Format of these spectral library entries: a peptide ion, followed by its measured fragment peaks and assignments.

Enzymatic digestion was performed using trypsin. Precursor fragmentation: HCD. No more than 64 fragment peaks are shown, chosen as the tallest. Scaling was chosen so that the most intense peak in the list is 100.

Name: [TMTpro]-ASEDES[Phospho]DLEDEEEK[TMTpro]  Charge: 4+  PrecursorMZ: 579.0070
1133.522[5%] [b8-H3PO4]
1118.414[9%] [b7]
1020.438[17%] [b7-H3PO4]
1002.428[7%]
953.469[6%] [y5]
836.391[6%] [b5]
709.401[14%] [y3]
707.350[38%] [b4]
691.391[6%] [y3-H2O]
689.299[8%]
687.083[11%]
686.749[5%]
686.081[5%]
680.294[7%]
631.786[5%]
592.324[31%] [b3]
591.865[12%]
567.265[11%]
564.329[4%] [a3]
561.347[24%]
559.599[9%]
559.348[10%]
558.260[4%]
555.096[39%]
554.846[56%]
554.595[8%]
553.268[4%]
542.207[4%]
517.825[5%]
510.723[35%]
501.718[15%]
492.713[4%]
487.721[4%]
475.001[8%]
463.281[16%] [b2]
451.318[100%] [y1]
450.315[8%]
445.271[8%] [b2-H2O]
388.286[8%]
381.175[4%]
376.250[19%] [b1]
374.118[6%] [int(EDE)]
358.159[4%] [int(DLE)]
357.065[10%]
356.107[6%] [int(EDE-H2O)]
355.068[8%]
337.194[5%]
314.097[4%]
305.213[13%] [intact tag]
298.138[4%]
296.086[6%]
281.678[18%] [y2-H2O^2]
259.091[7%]
245.075[19%]
241.081[14%]
230.169[7%]
227.065[7%]
226.162[6%] [y1^2]
217.081[6%]
199.070[6%]
194.646[4%]
185.055[4%]
167.054[5%]
102.054[37%] [immonium E]
Confidence in the match: very strong

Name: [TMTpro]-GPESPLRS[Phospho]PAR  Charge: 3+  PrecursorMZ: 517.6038
956.496[3%]
885.492[2%] [b6]
879.555[2%]
761.437[5%]
697.839[4%]
688.843[2%] [b10^2]
675.358[7%] [b4]
674.847[3%]
662.849[2%]
657.856[6%]
657.351[6%] [b4-H2O]
655.850[2%]
655.347[2%]
649.353[24%]
648.852[17%]
648.349[15%]
647.435[2%]
646.846[8%]
646.344[6%]
640.843[4%]
639.854[6%] [b10-H3PO4^2]
625.857[3%]
604.799[6%] [b8^2]
590.802[3%]
588.327[17%] [b3]
580.359[2%]
560.332[2%] [a3]
555.812[25%] [b8-H3PO4^2]
546.298[3%] [y10-H3PO4^2]
521.302[4%] [b7^2]
511.599[5%] [precursor-H2O^3]
508.811[4%]
501.803[3%]
490.947[57%]
484.943[100%] [precursor-H3PO4^3]
484.607[3%]
482.240[9%] [y8^2]
479.274[6%]
478.941[5%]
474.940[2%]
451.317[8%]
442.257[4%]
438.723[3%] [y7^2]
433.251[12%] [y8-H3PO4^2]
419.785[2%]
412.280[2%]
412.260[3%]
412.228[3%] [y4-H3PO4]
381.223[5%]
363.217[3%]
362.234[9%] [b1]
343.206[30%] [y3]
333.207[9%]
323.223[11%]
321.207[14%]
305.213[4%] [intact tag]
281.177[3%]
230.168[3%]
178.258[2%]
175.118[16%] [y1]
115.086[2%]
112.086[3%] [immonium R-NH3]
110.071[4%]
102.054[3%] [immonium E]
Confidence in the match: very strong

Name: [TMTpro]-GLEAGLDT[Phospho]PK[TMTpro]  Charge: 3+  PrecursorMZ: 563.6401
1043.563[13%] [b8-H3PO4]
999.574[4%]
960.527[14%] [b7]
916.538[2%] [y6-H3PO4]
862.527[2%]
862.437[2%]
845.501[25%] [b6]
844.410[2%] [y4]
817.506[9%] [a6]
746.433[36%] [y4-H3PO4]
732.417[100%] [b5]
731.415[3%]
728.423[4%]
718.408[4%]
717.906[4%]
717.406[3%]
714.407[6%] [b5-H2O]
675.396[24%] [b4]
647.401[3%] [a4]
631.407[15%] [y3-H3PO4]
604.360[44%] [b3]
576.365[4%] [a3]
548.370[65%] [y2]
547.366[2%]
546.355[2%]
530.981[19%] [precursor-H3PO4^3]
524.977[7%]
509.302[2%]
494.291[2%] [y7-H3PO4^2]
475.317[15%] [b2]
461.302[8%]
458.772[5%] [y6-H3PO4^2]
451.317[43%] [y1]
447.322[3%] [a2]
430.262[2%] [y5-H3PO4^2]
388.286[8%]
373.720[56%] [y4-H3PO4^2]
369.175[2%]
366.713[5%]
362.234[5%] [b1]
357.175[2%] [int(AGLD)]
350.717[6%]
338.201[11%]
330.204[5%]
323.223[2%]
316.207[18%] [y3-H3PO4^2]
312.154[2%]
305.213[6%] [intact tag]
302.683[3%]
297.047[2%] [int(DT[Phospho])]
287.696[2%]
286.138[3%] [int(GLD)]
274.689[45%] [y2^2]
268.128[3%]
230.169[5%]
229.117[2%] [int(LD)]
199.070[6%]
194.646[2%]
181.096[3%]
171.112[4%] [int(GL)]
153.101[3%]
143.117[3%] [int(GL-CO)]
114.054[2%]
110.071[2%]
Confidence in the match: very strong

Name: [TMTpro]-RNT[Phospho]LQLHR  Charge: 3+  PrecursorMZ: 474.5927
1012.615[2%] [b6-H3PO4]
984.621[2%]
863.479[3%] [y7-H3PO4]
749.437[4%] [y6-H3PO4]
666.401[15%] [y5]
641.365[2%]
634.326[2%]
633.826[2%]
600.374[2%]
598.333[3%]
597.831[2%]
593.843[4%]
593.342[3%]
592.840[3%]
591.336[2%]
584.838[20%]
584.337[14%]
583.834[11%]
582.330[7%]
581.829[4%]
576.327[3%]
575.341[4%] [b7-H3PO4^2]
574.823[2%]
570.349[2%]
563.302[2%]
561.344[5%]
558.329[3%] [b2-NH3]
553.318[11%] [y4]
536.291[2%] [y4-NH3]
515.817[3%]
506.812[4%] [b6-H3PO4^2]
499.259[4%] [b5^2]
492.815[3%]
459.275[2%]
450.270[5%] [b5-H3PO4^2]
447.937[37%]
442.595[2%]
441.934[100%] [precursor-H3PO4^3]
441.599[2%]
436.260[14%]
435.930[9%]
430.585[2%]
427.927[4%]
425.260[7%] [y3]
421.923[5%]
420.239[3%]
386.242[4%] [b4-H3PO4^2]
378.688[2%] [b3^2]
363.731[5%]
348.218[5%]
329.700[22%] [b3-H3PO4^2]
324.707[2%]
323.223[4%]
321.186[3%]
312.176[4%] [y2]
295.150[2%] [y2-NH3]
288.181[3%] [b2^2]
274.184[2%]
272.170[2%]
231.160[4%] [b1^2]
175.118[24%] [y1]
158.092[2%] [y1-NH3]
112.086[3%] [immonium R-NH3]
110.071[8%] [immonium H]
Confidence in the match: very strong